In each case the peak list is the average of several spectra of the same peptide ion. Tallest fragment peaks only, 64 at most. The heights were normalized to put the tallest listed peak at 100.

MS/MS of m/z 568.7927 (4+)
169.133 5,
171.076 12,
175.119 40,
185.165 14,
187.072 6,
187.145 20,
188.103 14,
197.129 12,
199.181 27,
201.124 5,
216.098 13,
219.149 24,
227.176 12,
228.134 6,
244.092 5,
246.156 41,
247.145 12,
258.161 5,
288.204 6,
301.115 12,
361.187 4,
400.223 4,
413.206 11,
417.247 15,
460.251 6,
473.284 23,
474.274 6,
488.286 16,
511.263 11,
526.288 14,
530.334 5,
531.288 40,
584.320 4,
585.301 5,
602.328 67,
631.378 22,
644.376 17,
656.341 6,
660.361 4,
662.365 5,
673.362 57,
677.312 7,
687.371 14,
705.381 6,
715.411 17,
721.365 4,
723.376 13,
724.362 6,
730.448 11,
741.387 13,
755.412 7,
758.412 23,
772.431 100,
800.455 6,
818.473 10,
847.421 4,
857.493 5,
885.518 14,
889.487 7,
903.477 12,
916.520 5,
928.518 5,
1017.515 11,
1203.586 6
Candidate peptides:
1) NTPVSELITLGEN[Deamidated]MGLENLAR [70%]
2) N[Deamidated]TPVSELITLGENMGLENLAR [20%]
Protein match: Transcription termination factor Rho (rho, P0AG30); Species: Escherichia coli
Annotated peaks for the first candidate: 772.431 (y7), 602.328 (y5), 246.156 (y2), 175.119 (y1), 199.181 (int(LI-CO)), 473.284 (y4), 715.411 (y6), 188.103 (a2), 526.288 (int(PVSEL)), 216.098 (b2), 227.176 (int(LI)), 903.477 (y8), 197.129 (int(PV)), 413.206 (int(PVSE)), 755.412 (y7-NH3), 187.072 (int(GE)), 228.134 (int(NL)), 585.301 (y5-NH3), 169.133 (int(PV-CO)), 244.092 (int(EN)), 584.320 (y5-H2O)

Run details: The sample was sourced from Escherichia coli. The spectra were recorded with HCD fragmentation.